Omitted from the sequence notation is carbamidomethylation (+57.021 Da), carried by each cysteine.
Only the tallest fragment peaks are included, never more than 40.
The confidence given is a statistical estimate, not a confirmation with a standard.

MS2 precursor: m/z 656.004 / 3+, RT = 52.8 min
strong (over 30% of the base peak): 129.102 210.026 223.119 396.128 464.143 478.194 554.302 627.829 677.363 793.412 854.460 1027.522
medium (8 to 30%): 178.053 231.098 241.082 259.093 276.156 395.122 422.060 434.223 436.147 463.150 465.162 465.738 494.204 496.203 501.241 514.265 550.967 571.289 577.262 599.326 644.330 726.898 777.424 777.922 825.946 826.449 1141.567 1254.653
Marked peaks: 231.098: a2; 241.082: b2-H2O; 259.093: b2; 276.156: y2; 465.738: y8++; 496.203: b5-H2O; 514.265: y9++; 550.967: y15+++; 571.289: y10++; 627.829: y11++; 677.363: y12++; 726.898: y13++; 777.424: y14++; 777.922: y14++ isotope; 793.412: y7; 825.946: y15++; 826.449: y15++ isotope; 854.460: y16++; 1027.522: y9; 1141.567: y10; 1254.653: y11
Match: EEGPTVVLNPHPSLGYKE
Probability: 99%
PTMs: none; Elemental formula: C88H136N22O29; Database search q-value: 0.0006; Taxon: Homo sapiens; Order taken from the database: P12-Y16, K17-E18

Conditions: The sample analysed here came from Homo sapiens. Sample details: genotype: CPE knockout. These are peptides measured without any protease digest. The measurements were made on Orbitrap Exploris 480.